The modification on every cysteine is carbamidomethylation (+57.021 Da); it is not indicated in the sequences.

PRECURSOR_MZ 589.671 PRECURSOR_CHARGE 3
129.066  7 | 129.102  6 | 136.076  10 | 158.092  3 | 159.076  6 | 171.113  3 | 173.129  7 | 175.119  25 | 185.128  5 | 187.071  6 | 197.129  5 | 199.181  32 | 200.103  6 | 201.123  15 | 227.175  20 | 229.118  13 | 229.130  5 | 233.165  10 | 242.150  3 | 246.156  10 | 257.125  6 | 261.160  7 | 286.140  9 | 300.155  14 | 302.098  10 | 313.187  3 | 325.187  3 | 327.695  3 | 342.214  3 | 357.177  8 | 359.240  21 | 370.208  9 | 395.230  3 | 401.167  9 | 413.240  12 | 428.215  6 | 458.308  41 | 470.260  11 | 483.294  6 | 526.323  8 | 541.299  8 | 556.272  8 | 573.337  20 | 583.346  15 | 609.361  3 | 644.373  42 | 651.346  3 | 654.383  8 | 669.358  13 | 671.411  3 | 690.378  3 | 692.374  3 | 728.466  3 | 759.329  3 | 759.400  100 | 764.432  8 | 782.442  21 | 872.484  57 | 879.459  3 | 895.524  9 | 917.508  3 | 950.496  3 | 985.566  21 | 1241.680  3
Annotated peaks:
* 759.400 = y7
* 872.484 = y8
* 644.373 = y6
* 458.308 = y4
* 199.181 = a2
* 175.119 = y1
* 782.442 = b8
* 985.566 = y9
* 359.240 = y3
* 573.337 = y5
* 227.175 = b2
* 201.123 = internal DL-28
* 583.346 = b6
* 300.155 = internal LAD
* 229.118 = internal DL
* 413.240 = b4
* 470.260 = internal QIID
* 302.098 = internal DAD
* 246.156 = y2
* 370.208 = internal LGAQ
* 286.140 = internal DLG
* 401.167 = internal DADV
* 895.524 = b9
* 357.177 = internal ADLG
* 654.383 = b7
* 526.323 = b5
* 764.432 = b8-18
* 129.066 = internal GA
* 159.076 = internal AD-28
* 257.125 = internal GAQ
* 200.103 = internal AQ
* 187.071 = internal AD
* 185.128 = internal LA
* 229.130 = y2-17
* 242.150 = internal QI
* 395.230 = b4-18
* 1241.680 = y12
* 171.113 = internal LG
* 313.187 = internal AQI
* 342.214 = y3-17
* 158.092 = y1-17
Candidate: ILADLGAQIIDADVIAR - 0.99
Elemental formula: C78H135N21O25
Calculated monoisotopic mass: 1765.9938 Da
Intensity explained: 84%
From protein: Dephospho-CoA kinase (coaE, A3DDU0)
Position in protein: 20-36
Protein's organism: Acetivibrio thermocellus
Order not fixed by the main ion series: A3-D4

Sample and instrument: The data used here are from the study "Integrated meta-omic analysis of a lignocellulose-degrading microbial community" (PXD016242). A cellulose-degrading, methane-producing microbial consortium (SEM1b) enriched from a biogas reactor was grown on spruce cellulose and sampled over its life cycle at eight time points in triplicate flasks. Metaproteomics, with metatranscriptomics and metabolomics, was used to estimate absolute protein and RNA levels and protein-to-RNA ratios per population over time. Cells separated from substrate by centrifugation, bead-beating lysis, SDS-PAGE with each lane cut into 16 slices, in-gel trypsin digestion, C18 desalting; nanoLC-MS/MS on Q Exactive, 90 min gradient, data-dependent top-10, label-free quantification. The digestion used trypsin. The instrument in this experiment was Q Exactive; ions were fragmented by HCD.